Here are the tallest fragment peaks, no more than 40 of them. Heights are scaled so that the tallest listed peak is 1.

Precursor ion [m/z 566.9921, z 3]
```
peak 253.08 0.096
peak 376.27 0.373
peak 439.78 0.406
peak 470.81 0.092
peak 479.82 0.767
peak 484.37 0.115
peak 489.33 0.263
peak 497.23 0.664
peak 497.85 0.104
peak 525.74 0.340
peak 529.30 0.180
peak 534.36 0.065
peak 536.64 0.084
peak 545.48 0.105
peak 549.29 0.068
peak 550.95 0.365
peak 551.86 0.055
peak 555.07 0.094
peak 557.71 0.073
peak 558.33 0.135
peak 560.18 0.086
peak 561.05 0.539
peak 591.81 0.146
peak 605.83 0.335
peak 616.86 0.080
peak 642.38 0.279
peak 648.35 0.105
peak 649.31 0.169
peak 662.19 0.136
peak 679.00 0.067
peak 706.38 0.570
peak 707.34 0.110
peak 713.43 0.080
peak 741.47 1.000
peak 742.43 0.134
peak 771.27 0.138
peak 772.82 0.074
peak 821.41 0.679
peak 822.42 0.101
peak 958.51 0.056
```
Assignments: y1 376.27; y2 489.33; y3 649.31; y4 706.38; y5 821.41; y6 958.51; y6++ 479.82; y10++ 679.00; b4 642.38; b5 741.47; b6++ 439.78; b7++ 497.23; b8++ 525.74; b9++ 605.83; b10++ 662.19; b3 or y7++ 529.30; p-H2O+++ 561.05; y4 iso1 707.34; b5 iso1 742.43; y5 iso1 822.42
Proposed sequence: [TMT6plex]-LGELVHN[Deamidated]GC[Carbamidomethyl]IK[TMT6plex]
Confidence in the match: 99%
Competing matches: none found
PTMs: a TMT 6/10/11-plex tag on the N-terminus, deamidation on N7, carbamidomethylation on C9 and a TMT 6/10/11-plex tag on K11 | Formula: C69[13C]8H129N17[15N]2O21S | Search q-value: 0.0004 | Source protein: Chromodomain-helicase-DNA-binding protein 1 (CHD1, O14646) | Taxon: Homo sapiens | Measured neutral mass: 1697.954 Da | Stretches of unproven order: G2-L4

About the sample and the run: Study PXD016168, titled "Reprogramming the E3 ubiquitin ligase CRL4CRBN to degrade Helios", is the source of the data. organism=Homo sapiens. Recorded for this sample: run type: fraction series; strain: Jurkat; material: cells; health: T-cell acute lymphoblastic leukemia cell line; time: 4 hours; tmt channels: vehicle (DMSO) x3, ALV1 1 µM, ALV2 1 µM; fraction: 4. Proteins were proteolysed with trypsin. Spectra were acquired by CID fragmentation; the instrument was Orbitrap Fusion Lumos. Low-resolution MS/MS; allow 0.5 m/z on fragment masses.